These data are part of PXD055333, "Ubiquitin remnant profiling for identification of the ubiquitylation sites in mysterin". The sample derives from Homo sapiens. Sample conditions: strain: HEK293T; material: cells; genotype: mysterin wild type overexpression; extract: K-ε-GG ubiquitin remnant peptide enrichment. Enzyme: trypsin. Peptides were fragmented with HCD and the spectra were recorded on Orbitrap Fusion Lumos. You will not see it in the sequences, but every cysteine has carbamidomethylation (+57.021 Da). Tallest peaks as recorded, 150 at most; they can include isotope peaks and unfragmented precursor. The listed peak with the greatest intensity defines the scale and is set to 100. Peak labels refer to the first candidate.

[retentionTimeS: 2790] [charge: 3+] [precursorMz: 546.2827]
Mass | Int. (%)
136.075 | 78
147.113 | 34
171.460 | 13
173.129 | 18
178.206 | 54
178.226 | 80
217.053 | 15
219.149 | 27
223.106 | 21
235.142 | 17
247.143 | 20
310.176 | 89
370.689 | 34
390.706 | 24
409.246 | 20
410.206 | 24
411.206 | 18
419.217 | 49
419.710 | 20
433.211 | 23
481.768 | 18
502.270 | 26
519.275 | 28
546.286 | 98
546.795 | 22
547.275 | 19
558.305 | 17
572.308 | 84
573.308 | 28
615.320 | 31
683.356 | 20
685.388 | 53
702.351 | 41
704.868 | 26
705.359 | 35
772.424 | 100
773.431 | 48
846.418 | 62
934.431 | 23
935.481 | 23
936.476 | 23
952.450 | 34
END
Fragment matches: 772.424 [y6], 310.176 [y2], 572.308 [y4], 136.075 [imm Y], 685.388 [y5], 773.431 [y6 iso1], 702.351 [b5], 147.113 [y1], 952.450 [b7], 615.320 [b4], 573.308 [y4 iso1], 935.481 [y7], 433.211 [b6++], 936.476 [y7 iso1], 934.431 [b7-H2O], 409.246 [y3]
Top hit: SRK(+114.04)ESYSIYVYK
Match probability: 99%
Elemental formula: C74H113N19O23
Monoisotopic mass: 1635.8257 Da
Error: +0.4 ppm
Bond coverage: 8 of 11
Precursor neutral mass: 1635.826 Da
Order not fixed by the main ion series: S1-E4